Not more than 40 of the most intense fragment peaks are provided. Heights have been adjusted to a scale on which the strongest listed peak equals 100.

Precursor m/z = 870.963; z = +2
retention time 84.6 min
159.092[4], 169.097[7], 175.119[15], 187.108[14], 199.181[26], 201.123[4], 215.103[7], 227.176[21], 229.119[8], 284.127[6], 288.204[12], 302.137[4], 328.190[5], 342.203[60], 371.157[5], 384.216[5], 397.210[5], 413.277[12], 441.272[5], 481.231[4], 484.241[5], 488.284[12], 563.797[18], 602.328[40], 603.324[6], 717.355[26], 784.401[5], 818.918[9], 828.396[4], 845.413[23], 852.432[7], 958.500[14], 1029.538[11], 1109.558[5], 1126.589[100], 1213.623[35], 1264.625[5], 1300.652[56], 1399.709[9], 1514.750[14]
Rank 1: LLDVSSPALQN[Deamidated]NAELR
P(correct): 0.95
Runners-up: LLDVSSPALQNN[Deamidated]AELR, probability 0.05
Modifications: deamidation on N11 | Calculated monoisotopic mass: 1739.9054 Da | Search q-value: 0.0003 | From protein: Fumarylacetoacetase (693082, Q2F699) | Position in protein: 89-104 | Species: Bombyx mori
What each peak is (best match):
169.10  internal-PA
175.12  y1
187.11  internal-VS
199.18  a2
201.12  internal-LD-CO
215.10  internal-DV
227.18  b2
229.12  internal-LD
284.13  internal-DVS-H2O
288.20  y2
302.14  internal-DVS
328.19  internal-LDV
342.20  b3
413.28  a4
441.27  b4
488.28  y4
563.80  y10++
602.33  y5
717.36  y6
845.41  y7
958.50  y8
1029.54  y9
1109.56  y10-NH3
1126.59  y10
1213.62  y11
1300.65  y12
1399.71  y13
1514.75  y14

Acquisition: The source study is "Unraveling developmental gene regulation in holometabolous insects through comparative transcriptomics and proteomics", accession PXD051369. Species sampled: Bombyx mori. Sample details: material: whole animal; time: pupa, day 3 post-pupation; stage: pupa. Proteins were cut into peptides with trypsin. Instrument: Orbitrap Exploris 480 (fragmentation by HCD).